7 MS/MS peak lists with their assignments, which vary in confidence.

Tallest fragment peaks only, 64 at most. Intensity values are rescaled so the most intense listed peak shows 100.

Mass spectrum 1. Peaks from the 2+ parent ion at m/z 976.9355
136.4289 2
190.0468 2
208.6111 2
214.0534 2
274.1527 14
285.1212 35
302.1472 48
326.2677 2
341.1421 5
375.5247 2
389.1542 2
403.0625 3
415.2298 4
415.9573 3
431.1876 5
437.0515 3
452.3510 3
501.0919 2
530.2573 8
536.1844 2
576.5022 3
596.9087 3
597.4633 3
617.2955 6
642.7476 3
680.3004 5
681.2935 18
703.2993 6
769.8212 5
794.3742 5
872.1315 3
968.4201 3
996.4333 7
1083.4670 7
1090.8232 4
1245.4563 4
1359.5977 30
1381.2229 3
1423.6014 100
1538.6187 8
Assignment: VW(+15.99)LDPNESSDISM(+15.99)ANSR [75%]
Labelled peaks: a2 = 274.1527 | b2 = 302.1472 | int. PNE = 341.1421 | b3 = 415.2298 | int. W(+15.99)LD = 431.1876 | b4 = 530.2573 | y6-64 = 617.2955 | y6 = 681.2935 | y13-18^2 = 703.2993 | y14^2 = 769.8212 | y7 = 794.3742 | prec-17^2 = 968.4201 | y9 = 996.4333 | y10 = 1083.4670 | b12 = 1359.5977 | y13 = 1423.6014 | y14 = 1538.6187

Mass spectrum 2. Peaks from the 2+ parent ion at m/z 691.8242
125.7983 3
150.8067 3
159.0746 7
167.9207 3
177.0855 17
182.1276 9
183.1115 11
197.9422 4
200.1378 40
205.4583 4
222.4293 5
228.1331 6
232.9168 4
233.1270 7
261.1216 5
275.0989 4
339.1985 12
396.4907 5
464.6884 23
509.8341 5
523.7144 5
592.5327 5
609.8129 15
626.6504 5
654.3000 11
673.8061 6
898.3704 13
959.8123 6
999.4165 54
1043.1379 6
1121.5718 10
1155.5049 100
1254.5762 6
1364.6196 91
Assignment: QVGVTDEPSSIASA with a sodium ion in place of a proton (+21.982 Da) (unlocalised) [35%]
Labelled peaks: y2-18 = 159.0746 | y2 = 177.0855 | a2 = 200.1378 | b2 = 228.1331 | y9 = 898.3704 | y10 = 999.4165 | y12 = 1155.5049 | y13 = 1254.5762

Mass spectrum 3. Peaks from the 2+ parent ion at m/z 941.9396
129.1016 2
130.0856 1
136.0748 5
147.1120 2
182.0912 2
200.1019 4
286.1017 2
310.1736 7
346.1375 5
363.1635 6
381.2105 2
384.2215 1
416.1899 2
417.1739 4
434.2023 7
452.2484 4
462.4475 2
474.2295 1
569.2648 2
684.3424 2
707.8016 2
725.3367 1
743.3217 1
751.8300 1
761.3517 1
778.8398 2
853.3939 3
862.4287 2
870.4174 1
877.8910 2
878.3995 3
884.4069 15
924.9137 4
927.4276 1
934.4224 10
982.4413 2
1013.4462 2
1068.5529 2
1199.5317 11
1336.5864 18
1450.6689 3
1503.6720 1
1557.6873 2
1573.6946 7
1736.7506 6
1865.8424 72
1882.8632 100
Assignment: QAYAIHWEPSPEAAYK + a sodium ion in place of a proton (+21.982 Da) (site open) [90%]
Labelled peaks: y1-18 = 129.1016 | y1-17 = 130.0856 | immonium Y = 136.0748 | y1 = 147.1120 | b2-18 = 182.0912 | b2 = 200.1019 | y2 = 310.1736 | b3-17 = 346.1375 | b3 = 363.1635 | y3 = 381.2105 | b4-18 = 416.1899 | b4-17 = 417.1739 | b4 = 434.2023 | y4 = 452.2484 | b6 = 684.3424 | b12-17^2 = 707.8016 | y12^2 = 725.3367 | b13-17^2 = 743.3217 | b13^2 = 751.8300 | b14-17^2 = 778.8398 | b7-17 = 853.3939 | b7 = 870.4174 | y8 = 884.4069 | b8-17 = 982.4413 | y9 = 1013.4462 | y10 = 1199.5317 | y11 = 1336.5864 | y13-17 = 1503.6720 | b14 = 1573.6946 | b15 = 1736.7506 | prec = 1882.8632

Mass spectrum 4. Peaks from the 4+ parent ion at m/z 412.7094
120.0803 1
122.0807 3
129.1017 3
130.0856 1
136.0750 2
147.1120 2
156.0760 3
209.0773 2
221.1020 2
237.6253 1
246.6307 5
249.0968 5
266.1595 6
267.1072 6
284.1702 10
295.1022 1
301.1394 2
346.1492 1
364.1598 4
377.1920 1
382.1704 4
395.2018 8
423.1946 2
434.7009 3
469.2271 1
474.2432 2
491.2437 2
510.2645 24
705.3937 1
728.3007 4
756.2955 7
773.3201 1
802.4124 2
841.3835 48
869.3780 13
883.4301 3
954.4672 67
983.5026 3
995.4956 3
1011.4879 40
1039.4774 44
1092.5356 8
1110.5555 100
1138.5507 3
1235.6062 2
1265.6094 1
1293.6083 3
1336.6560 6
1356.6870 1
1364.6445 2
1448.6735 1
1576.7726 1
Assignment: no confident match

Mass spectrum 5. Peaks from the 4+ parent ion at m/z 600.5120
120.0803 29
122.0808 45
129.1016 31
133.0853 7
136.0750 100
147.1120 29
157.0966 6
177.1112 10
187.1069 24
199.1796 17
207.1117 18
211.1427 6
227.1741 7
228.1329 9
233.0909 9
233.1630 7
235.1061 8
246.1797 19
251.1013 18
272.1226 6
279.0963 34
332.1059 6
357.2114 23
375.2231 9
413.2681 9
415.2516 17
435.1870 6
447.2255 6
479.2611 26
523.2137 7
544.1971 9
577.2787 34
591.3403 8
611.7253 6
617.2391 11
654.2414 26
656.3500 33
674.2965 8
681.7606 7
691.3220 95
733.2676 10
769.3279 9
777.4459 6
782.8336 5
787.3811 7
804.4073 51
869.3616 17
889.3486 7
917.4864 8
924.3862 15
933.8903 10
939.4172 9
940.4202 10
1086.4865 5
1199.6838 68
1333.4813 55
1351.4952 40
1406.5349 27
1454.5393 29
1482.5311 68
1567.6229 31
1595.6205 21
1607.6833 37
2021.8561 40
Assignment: YDVGVEEAGEYTMILNSDEVK plus a calcium ion in place of two protons (+37.947 Da), site not determined [90%]
Labelled peaks: y1-18 = 129.1016 | immonium Y = 136.0750 | y1 = 147.1120 | int. VG = 157.0966 | int. IL-28 = 199.1796 | int. IL = 227.1741 | int. LN = 228.1329 | y2 = 246.1797 | a2 = 251.1013 | int. DVG = 272.1226 | b2 = 279.0963 | int. SDE = 332.1059 | y3-18 = 357.2114 | y3 = 375.2231 | b4 = 435.1870 | y5 = 577.2787 | y6-17 = 674.2965 | y6 = 691.3220 | y7-17 = 787.3811 | y7 = 804.4073 | y8 = 917.4864 | y16-18^2 = 924.3862 | b12-18 = 1333.4813 | b12 = 1351.4952 | a13 = 1454.5393 | b13 = 1482.5311 | a14 = 1567.6229 | b14 = 1595.6205 | y14 = 1607.6833 | y18 = 2021.8561

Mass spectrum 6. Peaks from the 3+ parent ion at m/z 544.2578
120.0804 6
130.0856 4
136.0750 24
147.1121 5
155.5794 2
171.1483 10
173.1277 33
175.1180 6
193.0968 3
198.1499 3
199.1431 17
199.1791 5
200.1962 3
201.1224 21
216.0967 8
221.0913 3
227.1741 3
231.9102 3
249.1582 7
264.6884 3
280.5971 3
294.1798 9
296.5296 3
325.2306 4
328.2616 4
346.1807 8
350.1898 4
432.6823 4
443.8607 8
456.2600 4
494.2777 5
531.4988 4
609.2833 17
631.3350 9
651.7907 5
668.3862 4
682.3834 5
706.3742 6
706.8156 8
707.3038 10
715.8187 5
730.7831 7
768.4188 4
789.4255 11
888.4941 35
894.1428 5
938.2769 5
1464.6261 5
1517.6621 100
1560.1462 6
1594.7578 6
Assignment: ISQEVSGDALGEEFK + a sodium ion in place of a proton (+21.982 Da) (site open) [20%]; or LSQEVSGDALGEEFK plus a sodium ion in place of a proton (+21.982 Da), site not determined [20%]
The I/L forms fit the peaks equally well.
Labelled peaks for the leading candidate: immonium F = 120.0804 | y1-17 = 130.0856 | y1 = 147.1121 | a2 = 173.1277 | b2 = 201.1224 | int. SQ = 216.0967 | y2 = 294.1798 | y5 = 609.2833 | y12^2 = 651.7907 | y13-18^2 = 706.8156 | y13-17^2 = 707.3038 | y13^2 = 715.8187 | y14 = 1517.6621

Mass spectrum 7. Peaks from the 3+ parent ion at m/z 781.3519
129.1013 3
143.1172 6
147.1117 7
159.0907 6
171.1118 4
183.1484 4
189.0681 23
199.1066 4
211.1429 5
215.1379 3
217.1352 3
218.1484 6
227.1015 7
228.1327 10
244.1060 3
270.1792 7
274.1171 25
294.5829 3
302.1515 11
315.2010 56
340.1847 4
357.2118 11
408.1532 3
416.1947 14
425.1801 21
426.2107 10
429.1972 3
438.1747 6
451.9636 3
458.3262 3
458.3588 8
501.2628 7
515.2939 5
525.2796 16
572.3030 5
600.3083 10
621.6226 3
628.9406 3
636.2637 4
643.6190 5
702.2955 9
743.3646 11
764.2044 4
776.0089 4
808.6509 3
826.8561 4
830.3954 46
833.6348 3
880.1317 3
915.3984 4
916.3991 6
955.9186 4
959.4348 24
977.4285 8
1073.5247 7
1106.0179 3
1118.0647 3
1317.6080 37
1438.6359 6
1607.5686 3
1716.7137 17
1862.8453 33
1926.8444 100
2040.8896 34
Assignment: MGINPIM(+15.99)MSAGELESGNAGEPAK with a sodium ion in place of a proton (+21.982 Da); the site is not settled [50%]; or MGINPIMM(+15.99)SAGELESGNAGEPAK, carrying a sodium ion in place of a proton (+21.982 Da) at an undetermined site [40%]
Positional isomers that this scan does not fully resolve.
Labelled peaks for the leading candidate: y1-18 = 129.1013 | int. GI-28 = 143.1172 | y1 = 147.1117 | int. GI = 171.1118 | int. PI-28 = 183.1484 | b2 = 189.0681 | int. EP-28 = 199.1066 | int. PI = 211.1429 | y2 = 218.1484 | int. EP = 227.1015 | int. IN = 228.1327 | b3 = 302.1515 | y3 = 315.2010 | b4 = 416.1947 | y5 = 501.2628 | y6 = 572.3030 | y8 = 743.3646 | y9 = 830.3954 | y18^2 = 915.3984 | y10 = 959.4348 | y15 = 1438.6359 | y17 = 1716.7137 | y19-64 = 1862.8453 | y19 = 1926.8444 | y20 = 2040.8896

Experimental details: Derived from Arabidopsis thaliana. The enzyme used for digestion was trypsin. MS used: Q Exactive. Processing: isotope clusters collapsed and converted to charge 1; other peaks left as measured.